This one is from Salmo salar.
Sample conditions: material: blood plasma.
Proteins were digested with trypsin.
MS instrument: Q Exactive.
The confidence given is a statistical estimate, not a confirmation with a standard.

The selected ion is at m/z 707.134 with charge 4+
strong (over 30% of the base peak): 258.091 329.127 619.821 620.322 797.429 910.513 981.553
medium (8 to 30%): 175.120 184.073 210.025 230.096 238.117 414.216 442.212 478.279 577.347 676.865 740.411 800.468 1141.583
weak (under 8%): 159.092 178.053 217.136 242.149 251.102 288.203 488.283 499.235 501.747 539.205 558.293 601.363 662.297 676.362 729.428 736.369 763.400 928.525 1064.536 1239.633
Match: RKLEGDSTDLLDQIAELQAQIAELR
Reliability: strong, 90%
Modifications: none; Monoisotopic mass: 2824.4931 Da; Measured neutral mass: 2824.507 Da; Order not shown by the fragments: R1-D9, L11-Q13, I14-L17, A22-E23
Peak assignments: y1 = 175.120 | y2 = 288.203 | y4 = 488.283 | b9(2+) = 501.747 | b10(2+) = 558.293 | y5 = 601.363 | y6 = 729.428 | b13(2+) = 736.369 | y7 = 800.468 | y8-18 = 910.513 | y8 = 928.525 | y21-17(2+) = 1141.583